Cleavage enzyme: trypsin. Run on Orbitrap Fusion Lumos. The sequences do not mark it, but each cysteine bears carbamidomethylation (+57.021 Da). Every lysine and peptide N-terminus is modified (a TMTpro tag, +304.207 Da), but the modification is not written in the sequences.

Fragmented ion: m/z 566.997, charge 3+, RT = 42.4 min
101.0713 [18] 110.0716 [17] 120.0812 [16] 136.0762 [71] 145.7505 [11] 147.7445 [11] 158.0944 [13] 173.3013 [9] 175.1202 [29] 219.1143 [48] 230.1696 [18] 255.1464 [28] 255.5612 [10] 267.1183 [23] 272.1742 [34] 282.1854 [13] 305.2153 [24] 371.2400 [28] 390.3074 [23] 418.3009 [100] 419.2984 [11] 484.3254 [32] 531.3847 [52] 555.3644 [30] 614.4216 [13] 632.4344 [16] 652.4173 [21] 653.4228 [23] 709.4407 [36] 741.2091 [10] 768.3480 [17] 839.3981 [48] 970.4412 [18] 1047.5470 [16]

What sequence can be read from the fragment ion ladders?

Taking the precursor at m/z 566.997 with its charge of 3+, we get a neutral mass of 1697.969 Da.

y series, C-terminal residue first, counted from water plus a proton (19.018):
y1 175.1202: +156.1024 = R
y2 272.1742: +97.0540 = P
y3 371.2400: +99.0658 = V
y4 484.3254: +113.0854 = L/I
y5 555.3644: +71.0390 = A
y6 652.4173: +97.0529 = P
y7 709.4407: +57.0234 = G
Delta (MH+ - last y): 989.54 = a gap, left open

Stepping through the b ions from the N-terminus, beginning from a proton (1.007):
b1 418.3009: +417.2936 = L/I with the terminal +304.21
b2 531.3847: +113.0838 = L/I
b3 632.4344: +101.0497 = T

From b 632.4344, y 709.4407 and the neutral mass: 358.11 = a gap, left open

These singly charged ions give only part of the sequence: LLT(358.11 Da)GPALVPR. L is written for L/I.

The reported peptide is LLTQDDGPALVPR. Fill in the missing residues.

- QDD: calculated 358.112, observed 358.11
Whole peptide: calculated 1697.964 Da, measured 1697.969.

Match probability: 0.99
Fragment matches: {"b1": 418.3009, "b2": 531.3847, "y7": 709.4407, "y2": 272.1742, "y4": 484.3254, "y5": 555.3644, "y1": 175.1202, "y2-NH3": 255.1464, "y3": 371.2400, "whole tag": 305.2153, "a1": 390.3074, "y6": 652.4173, "Q immonium": 101.0713, "b3": 632.4344, "y1-NH3": 158.0944, "int. PAL": 282.1854, "b3-H2O": 614.4216}